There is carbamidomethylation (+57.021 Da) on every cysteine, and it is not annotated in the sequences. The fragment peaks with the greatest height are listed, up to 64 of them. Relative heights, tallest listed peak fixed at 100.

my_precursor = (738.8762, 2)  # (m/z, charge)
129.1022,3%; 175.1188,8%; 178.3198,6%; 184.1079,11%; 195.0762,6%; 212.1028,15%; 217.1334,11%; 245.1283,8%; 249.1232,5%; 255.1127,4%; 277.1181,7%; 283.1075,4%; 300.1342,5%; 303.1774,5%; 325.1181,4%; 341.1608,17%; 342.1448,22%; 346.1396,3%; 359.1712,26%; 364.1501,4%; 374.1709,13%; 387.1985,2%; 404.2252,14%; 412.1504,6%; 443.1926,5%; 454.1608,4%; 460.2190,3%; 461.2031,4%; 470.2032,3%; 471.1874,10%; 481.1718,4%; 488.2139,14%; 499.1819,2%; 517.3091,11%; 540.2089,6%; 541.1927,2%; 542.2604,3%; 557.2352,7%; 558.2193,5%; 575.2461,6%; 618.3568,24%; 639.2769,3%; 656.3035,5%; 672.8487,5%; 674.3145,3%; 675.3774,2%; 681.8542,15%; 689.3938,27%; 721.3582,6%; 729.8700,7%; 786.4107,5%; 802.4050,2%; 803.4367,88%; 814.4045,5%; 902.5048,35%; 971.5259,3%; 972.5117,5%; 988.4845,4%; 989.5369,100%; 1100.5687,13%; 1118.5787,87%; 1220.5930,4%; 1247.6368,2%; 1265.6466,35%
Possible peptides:
1. NPFESVNATLTQR 99%
PTMs: none | Chemical formula: C63H101N19O22 | Calculated mass: 1475.7369 Da | Precursor error: +0.7 ppm | Explained intensity: 89% | Backbone bonds with an ion: 12 of 12 | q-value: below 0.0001 | Neutral mass: 1475.738 Da
Peak annotations: 175.1188 (y(1)), 303.1774 (y(2)), 404.2252 (y(3)), 517.3091 (y(4)), 618.3568 (y(5)), 689.3938 (y(6)), 803.4367 (y(7)), 902.5048 (y(8)), 989.5369 (y(9)), 1118.5787 (y(10)), 1265.6466 (y(11)), 681.8542 (y(12) 2+), 212.1028 (b(2)), 359.1712 (b(3)), 488.2139 (b(4)), 575.2461 (b(5)), 674.3145 (b(6)), 387.1985 (y(3)-NH3), 786.4107 (y(7)-NH3), 971.5259 (y(9)-H2O), 972.5117 (y(9)-NH3), 1100.5687 (y(10)-H2O), 1247.6368 (y(11)-H2O), 672.8487 (y(12)-H2O 2+), 195.0762 (b(2)-NH3), 341.1608 (b(3)-H2O), 342.1448 (b(3)-NH3), 470.2032 (b(4)-H2O), 471.1874 (b(4)-NH3), 557.2352 (b(5)-H2O), 558.2193 (b(5)-NH3), 656.3035 (b(6)-H2O), 184.1079 (a(2)), 460.2190 (a(4)), 729.8700 (prec-H2O 2+), 217.1334 (internal PF-CO), 245.1283 (internal PF), 249.1232 (internal FE-CO), 277.1181 (internal FE), 346.1396 (internal FES-H2O), 364.1501 (internal FES), 374.1709 (internal PFE), 461.2031 (internal PFES)

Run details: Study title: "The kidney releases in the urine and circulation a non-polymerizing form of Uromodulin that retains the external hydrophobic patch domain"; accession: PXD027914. Sample details: organism: Homo sapiens; method: Orbitrap Fusion Lumos, trypsin digest, EThcD. Digestion: trypsin. The fragmentation method was HCD.